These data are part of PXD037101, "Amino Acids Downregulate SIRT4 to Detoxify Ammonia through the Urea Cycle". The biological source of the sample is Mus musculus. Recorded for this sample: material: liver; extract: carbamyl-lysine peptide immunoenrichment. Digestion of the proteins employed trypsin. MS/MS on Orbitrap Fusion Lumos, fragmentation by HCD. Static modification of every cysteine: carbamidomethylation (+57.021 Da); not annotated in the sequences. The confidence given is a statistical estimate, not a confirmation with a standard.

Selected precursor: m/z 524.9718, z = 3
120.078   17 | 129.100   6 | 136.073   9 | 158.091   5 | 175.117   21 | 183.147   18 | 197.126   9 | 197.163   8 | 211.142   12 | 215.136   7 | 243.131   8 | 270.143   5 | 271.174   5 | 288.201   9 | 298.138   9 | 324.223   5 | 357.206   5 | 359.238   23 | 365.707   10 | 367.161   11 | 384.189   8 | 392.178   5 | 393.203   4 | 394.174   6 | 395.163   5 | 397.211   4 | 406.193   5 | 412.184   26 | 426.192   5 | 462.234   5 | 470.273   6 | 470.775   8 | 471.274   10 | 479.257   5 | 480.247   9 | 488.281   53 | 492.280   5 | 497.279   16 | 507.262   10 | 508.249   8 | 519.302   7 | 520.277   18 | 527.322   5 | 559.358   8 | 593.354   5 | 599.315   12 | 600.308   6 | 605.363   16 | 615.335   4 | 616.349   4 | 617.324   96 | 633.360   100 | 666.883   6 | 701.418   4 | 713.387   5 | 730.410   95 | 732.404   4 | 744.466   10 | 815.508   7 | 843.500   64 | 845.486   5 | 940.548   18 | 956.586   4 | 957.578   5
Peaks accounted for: y1 +R (175.12); y2 +L (288.20); y3 +A (359.24); y4 +E (488.28); y5 +E (617.32); y8 +PLL (940.55); y8++ (470.78); y9++ +I (527.32); b3 +KVE (357.21); b4 +Y (520.28); b5 +I (633.36); b6 +P (730.41); b6++ (365.71); b7 +L (843.50); b8 +L (956.59); y1-NH3 (158.09); y2-NH3 (271.17); y4-H2O (470.27); y5-H2O (599.32); y5-NH3 (600.31); b2-NH3 (211.14); b6-NH3 (713.39); a4 (492.28); a5 (605.36); p-NH3+++ (519.30); int. LE-CO (215.14); int. LE (243.13); int. VEY (392.18); int. EYI (406.19); immonium Y (136.07)
Match: KVEYIPLLEEALR
How sure: near certain
Calculated mass: 1571.8923 Da
Mass error: +0.8 ppm
Bond coverage: 10 of 12
From protein: Acyl-CoA synthetase short-chain family member 3, mitochondrial (Acss3, Q14DH7)
Organism: Mus musculus
Precursor neutral mass: 1571.894 Da